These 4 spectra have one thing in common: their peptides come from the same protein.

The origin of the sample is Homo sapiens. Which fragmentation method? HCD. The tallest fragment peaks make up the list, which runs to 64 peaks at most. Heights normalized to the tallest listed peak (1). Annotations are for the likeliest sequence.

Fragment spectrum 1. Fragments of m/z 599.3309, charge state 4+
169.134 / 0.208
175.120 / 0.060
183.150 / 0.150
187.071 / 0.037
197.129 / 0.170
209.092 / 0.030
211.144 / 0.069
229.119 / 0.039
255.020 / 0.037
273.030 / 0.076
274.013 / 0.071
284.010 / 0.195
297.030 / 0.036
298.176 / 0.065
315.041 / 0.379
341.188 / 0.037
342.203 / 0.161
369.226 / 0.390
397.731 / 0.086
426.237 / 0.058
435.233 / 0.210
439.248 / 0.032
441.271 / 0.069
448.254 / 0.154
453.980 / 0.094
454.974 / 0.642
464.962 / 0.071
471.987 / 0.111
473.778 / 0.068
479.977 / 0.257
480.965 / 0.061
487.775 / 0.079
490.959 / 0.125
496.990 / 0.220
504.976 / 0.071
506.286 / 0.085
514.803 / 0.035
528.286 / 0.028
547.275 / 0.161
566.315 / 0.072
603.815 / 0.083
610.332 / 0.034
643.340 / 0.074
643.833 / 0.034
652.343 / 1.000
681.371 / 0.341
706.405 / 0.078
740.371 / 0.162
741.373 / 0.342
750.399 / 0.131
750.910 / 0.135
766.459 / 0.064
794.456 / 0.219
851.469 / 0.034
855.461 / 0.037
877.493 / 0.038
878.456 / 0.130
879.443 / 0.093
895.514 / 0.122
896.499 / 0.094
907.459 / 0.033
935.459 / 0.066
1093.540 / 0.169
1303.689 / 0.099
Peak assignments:
m/z 652.343: y(12)^2
m/z 369.226: y(3)
m/z 681.371: b(7)
m/z 794.456: b(8)
m/z 435.233: y(12)^3
m/z 169.134: int(PV-28)
m/z 197.129: int(PV)
m/z 1093.540: y(10)
m/z 547.275: y(10)^2
m/z 448.254: b(9)^2
m/z 183.150: int(PL-28)
m/z 750.399: y(14)^2
m/z 878.456: y(8)
m/z 895.514: b(9)
m/z 1303.689: y(12)
m/z 397.731: b(8)^2
m/z 506.286: y(4)
m/z 603.815: y(11)^2
m/z 487.775: b(10)-18^2
m/z 706.405: y(6)
m/z 643.340: y(12)-18^2
m/z 211.144: int(PL)
m/z 298.176: int(TPV)
m/z 766.459: a(8)
m/z 175.120: y(1)
m/z 426.237: int(PLSQ)
m/z 229.119: int(DL)
m/z 877.493: b(9)-18
m/z 341.188: b(7)^2
m/z 643.833: y(12)-17^2
m/z 610.332: b(6)
m/z 439.248: b(9)-18^2
Proposed peptides:
1) TSRPPAALTPVPLSQGDLSHPPR (firm, 99%)

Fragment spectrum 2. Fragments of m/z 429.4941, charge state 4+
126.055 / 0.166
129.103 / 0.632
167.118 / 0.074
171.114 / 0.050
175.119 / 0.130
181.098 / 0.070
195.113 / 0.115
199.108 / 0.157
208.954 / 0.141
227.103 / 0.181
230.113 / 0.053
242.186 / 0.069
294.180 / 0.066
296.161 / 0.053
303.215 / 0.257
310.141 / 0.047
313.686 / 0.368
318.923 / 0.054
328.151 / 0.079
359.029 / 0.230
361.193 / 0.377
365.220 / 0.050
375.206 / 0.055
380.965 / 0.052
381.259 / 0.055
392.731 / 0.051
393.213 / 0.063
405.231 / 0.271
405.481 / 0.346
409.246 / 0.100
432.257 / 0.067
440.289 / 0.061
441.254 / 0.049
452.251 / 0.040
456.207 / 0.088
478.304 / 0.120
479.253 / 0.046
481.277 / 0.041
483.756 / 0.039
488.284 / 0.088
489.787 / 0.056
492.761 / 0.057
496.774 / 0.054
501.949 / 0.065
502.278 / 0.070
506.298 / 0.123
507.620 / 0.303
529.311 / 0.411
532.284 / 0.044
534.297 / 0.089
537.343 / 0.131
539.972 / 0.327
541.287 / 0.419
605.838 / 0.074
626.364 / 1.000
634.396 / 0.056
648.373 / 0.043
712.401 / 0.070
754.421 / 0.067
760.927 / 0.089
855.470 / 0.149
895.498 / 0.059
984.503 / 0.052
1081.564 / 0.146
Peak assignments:
m/z 626.364: y(5)
m/z 541.287: y(9)^2
m/z 529.311: y(4)
m/z 361.193: y(9)^3
m/z 313.686: y(5)^2
m/z 405.481: y(14)^4+i
m/z 539.972: y(14)^3
m/z 507.620: y(13)^3
m/z 405.231: y(14)^4
m/z 303.215: y(2)
m/z 227.103: int(PE)
m/z 199.108: int(PT)
m/z 855.470: y(7)
m/z 1081.564: y(9)
m/z 537.343: int(PPTLK)
m/z 175.119: y(1)
m/z 506.298: b(5)
m/z 478.304: a(5)
m/z 195.113: b(2)
m/z 409.246: int(PPTL)
m/z 760.927: y(13)^2
m/z 456.207: int(PETQ)
m/z 488.284: b(5)-18
m/z 328.151: int(PET)
m/z 167.118: a(2)
m/z 712.401: y(12)^2
m/z 181.098: int(PT-18)
m/z 242.186: int(LK)
m/z 754.421: y(6)
m/z 432.257: y(3)
m/z 393.213: b(4)
m/z 440.289: int(PTLK)
m/z 492.761: y(8)^2
m/z 634.396: b(6)
m/z 375.206: b(4)-18
m/z 296.161: int(PPT)
m/z 230.113: int(TQ)
m/z 380.965: y(13)^4
m/z 171.114: int(PT-28)
m/z 365.220: a(4)
m/z 310.141: int(PET-18)
m/z 532.284: y(9)-18^2
m/z 481.277: b(9)^2
m/z 452.251: int(PPEK)
m/z 483.756: y(8)-18^2
Proposed peptides:
1) PPPTLKPETQPPEKR (firm, 99%)

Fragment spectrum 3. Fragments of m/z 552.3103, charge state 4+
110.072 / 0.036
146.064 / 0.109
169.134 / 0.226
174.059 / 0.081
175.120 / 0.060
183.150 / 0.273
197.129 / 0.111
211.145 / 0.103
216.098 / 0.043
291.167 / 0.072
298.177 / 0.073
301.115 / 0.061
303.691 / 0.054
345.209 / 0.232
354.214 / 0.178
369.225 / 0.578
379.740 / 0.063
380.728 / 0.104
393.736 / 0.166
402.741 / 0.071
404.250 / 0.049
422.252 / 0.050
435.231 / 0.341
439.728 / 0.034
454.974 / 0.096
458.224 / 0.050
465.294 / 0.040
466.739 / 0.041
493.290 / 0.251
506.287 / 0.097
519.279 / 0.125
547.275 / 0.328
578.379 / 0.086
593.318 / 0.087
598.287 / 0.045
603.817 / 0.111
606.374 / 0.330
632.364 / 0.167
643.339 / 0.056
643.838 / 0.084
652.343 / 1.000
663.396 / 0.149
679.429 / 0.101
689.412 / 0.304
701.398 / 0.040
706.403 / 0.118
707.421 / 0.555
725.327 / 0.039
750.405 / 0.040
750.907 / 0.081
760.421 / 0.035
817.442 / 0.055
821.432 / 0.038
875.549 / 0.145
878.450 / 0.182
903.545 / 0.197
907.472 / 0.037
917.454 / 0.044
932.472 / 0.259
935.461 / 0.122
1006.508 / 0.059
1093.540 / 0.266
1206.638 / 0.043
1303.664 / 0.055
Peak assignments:
m/z 652.343: y(12)^2
m/z 369.225: y(3)
m/z 707.421: b(7)
m/z 435.231: y(12)^3
m/z 606.374: b(6)
m/z 547.275: y(10)^2
m/z 689.412: b(7)-18
m/z 183.150: int(PL-28)
m/z 1093.540: y(10)
m/z 493.290: b(5)
m/z 345.209: b(7)-18^2
m/z 169.134: int(PV-28)
m/z 903.545: b(9)
m/z 878.450: y(8)
m/z 354.214: b(7)^2
m/z 393.736: b(8)-18^2
m/z 875.549: a(9)
m/z 706.403: y(6)
m/z 197.129: int(PV)
m/z 603.817: y(11)^2
m/z 211.145: int(PL)
m/z 679.429: a(7)
m/z 506.287: y(4)
m/z 593.318: y(5)
m/z 578.379: a(6)
m/z 643.838: y(12)-18^2+i
m/z 750.907: b(15)^2
m/z 298.177: int(TPV)
m/z 402.741: b(8)^2
m/z 301.115: int(QGD)
m/z 175.120: y(1)
m/z 1006.508: y(9)
m/z 643.339: y(12)-18^2
m/z 303.691: b(6)^2
m/z 422.252: b(4)
m/z 598.287: int(PLSQGD)
m/z 216.098: int(SQ)
m/z 465.294: a(5)
m/z 750.405: y(14)^2
m/z 821.432: y(7)
m/z 110.072: imm(H)
m/z 439.728: y(8)^2
Proposed peptides:
1) RPPAALTPVPLSQGDLSHPPR (firm, 99%)

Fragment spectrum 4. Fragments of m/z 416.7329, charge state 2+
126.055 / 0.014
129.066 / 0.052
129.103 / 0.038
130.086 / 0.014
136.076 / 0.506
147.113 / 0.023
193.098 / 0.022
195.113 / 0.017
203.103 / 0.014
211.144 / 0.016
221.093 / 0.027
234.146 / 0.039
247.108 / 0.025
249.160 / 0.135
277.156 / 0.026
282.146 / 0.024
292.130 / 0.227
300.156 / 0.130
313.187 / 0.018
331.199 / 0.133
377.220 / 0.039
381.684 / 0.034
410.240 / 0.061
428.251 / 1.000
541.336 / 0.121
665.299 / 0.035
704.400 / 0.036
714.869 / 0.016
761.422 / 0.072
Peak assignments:
m/z 428.251: y(4)
m/z 136.076: imm(Y)
m/z 292.130: b(3)
m/z 249.160: int(YI-28)
m/z 331.199: y(3)
m/z 541.336: y(5)
m/z 761.422: y(7)
m/z 410.240: y(4)-18
m/z 129.066: b(2)
m/z 234.146: y(2)
m/z 129.103: y(1)-18
m/z 704.400: y(6)
m/z 221.093: int(GY)
m/z 277.156: int(YI)
m/z 282.146: int(PPS)
m/z 147.113: y(1)
m/z 193.098: int(GY-28)
m/z 313.187: y(3)-18
m/z 195.113: int(PP)
m/z 211.144: int(IP)
m/z 130.086: y(1)-17
Proposed peptides:
1) AGYIPPSK (firm, 99%)

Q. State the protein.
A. PHD finger protein 23 (PHF23, Q9BUL5).

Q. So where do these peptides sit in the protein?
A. PPPTLKPETQPPEKR (13-27), AGYIPPSK (45-52), TSRPPAALTPVPLSQGDLSHPPR (157-179), RPPAALTPVPLSQGDLSHPPR (159-179).

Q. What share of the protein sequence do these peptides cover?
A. Of 403 residues, they cover 46 (11%).